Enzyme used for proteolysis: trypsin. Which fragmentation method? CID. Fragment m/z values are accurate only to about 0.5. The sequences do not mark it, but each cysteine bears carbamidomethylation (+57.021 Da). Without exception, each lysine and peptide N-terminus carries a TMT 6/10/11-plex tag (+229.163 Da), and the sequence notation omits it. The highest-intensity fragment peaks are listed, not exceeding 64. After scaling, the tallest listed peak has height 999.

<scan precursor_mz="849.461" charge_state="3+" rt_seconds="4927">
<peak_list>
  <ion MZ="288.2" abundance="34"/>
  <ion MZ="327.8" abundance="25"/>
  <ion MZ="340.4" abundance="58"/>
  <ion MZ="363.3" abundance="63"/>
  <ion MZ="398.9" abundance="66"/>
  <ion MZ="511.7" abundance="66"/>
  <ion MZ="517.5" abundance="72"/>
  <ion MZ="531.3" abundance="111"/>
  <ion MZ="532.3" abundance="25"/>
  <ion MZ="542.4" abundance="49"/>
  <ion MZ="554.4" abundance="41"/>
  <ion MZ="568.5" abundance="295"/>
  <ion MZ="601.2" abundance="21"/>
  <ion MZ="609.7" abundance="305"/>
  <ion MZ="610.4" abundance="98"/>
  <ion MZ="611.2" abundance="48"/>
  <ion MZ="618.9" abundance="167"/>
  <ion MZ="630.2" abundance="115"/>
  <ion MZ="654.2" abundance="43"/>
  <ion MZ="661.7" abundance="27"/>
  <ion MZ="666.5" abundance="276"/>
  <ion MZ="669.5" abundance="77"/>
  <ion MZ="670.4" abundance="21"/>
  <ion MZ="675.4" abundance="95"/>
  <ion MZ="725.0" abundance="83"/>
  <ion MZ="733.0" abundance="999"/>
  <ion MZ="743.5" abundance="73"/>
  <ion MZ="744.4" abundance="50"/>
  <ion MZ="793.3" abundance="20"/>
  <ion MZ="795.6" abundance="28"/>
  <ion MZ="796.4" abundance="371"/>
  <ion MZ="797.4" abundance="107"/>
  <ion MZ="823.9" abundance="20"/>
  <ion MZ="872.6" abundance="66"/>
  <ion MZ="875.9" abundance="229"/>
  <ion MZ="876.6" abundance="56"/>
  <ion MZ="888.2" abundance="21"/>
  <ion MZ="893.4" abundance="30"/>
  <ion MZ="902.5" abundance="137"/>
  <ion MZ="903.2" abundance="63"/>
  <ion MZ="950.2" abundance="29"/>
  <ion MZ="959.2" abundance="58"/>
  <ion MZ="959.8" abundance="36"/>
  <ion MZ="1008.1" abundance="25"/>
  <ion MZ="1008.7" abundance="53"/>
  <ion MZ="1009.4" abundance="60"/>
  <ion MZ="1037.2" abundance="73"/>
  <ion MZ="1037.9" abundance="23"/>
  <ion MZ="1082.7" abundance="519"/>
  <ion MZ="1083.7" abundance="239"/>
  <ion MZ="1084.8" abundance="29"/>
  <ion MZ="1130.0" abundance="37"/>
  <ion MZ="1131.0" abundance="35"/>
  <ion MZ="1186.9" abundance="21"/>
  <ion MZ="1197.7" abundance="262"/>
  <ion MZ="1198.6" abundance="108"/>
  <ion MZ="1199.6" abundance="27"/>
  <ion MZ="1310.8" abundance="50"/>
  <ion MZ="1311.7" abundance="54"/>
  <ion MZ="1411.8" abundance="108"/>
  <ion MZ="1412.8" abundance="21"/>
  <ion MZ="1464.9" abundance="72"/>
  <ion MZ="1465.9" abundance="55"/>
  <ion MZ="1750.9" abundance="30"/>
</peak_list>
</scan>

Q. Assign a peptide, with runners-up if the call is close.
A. TADHAAPEITLDPLEIVGGEIR, confident

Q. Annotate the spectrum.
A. 733.0 [b12++] | 1082.7 [y10] | 796.4 [b6] | 568.5 [b9++] | 666.5 [b11-H2O++] | 1197.7 [y11] | 1083.7 [y10 isotope] | 875.9 [y16++] | 618.9 [b10++] | 902.5 [b15++] | 630.2 [y6] | 531.3 [y5] | 1198.6 [y11 isotope] | 1411.8 [y13] | 797.4 [b6 isotope] | 675.4 [b11++] | 1037.2 [b18++] | 743.5 [y7] | 1464.9 [b12] | 872.6 [y8] | 398.9 [b6++] | 959.2 [b16++] | 1465.9 [b12 isotope] | 1008.7 [b17++] | 1310.8 [y12] | 654.2 [b4] | 288.2 [y2] | 893.4 [b7] | 1750.9 [y16] | 950.2 [b16-H2O++] | 532.3 [y5 isotope] | 327.8 [b4++] | 1186.9 [b21++] | 1412.8 [y13 isotope]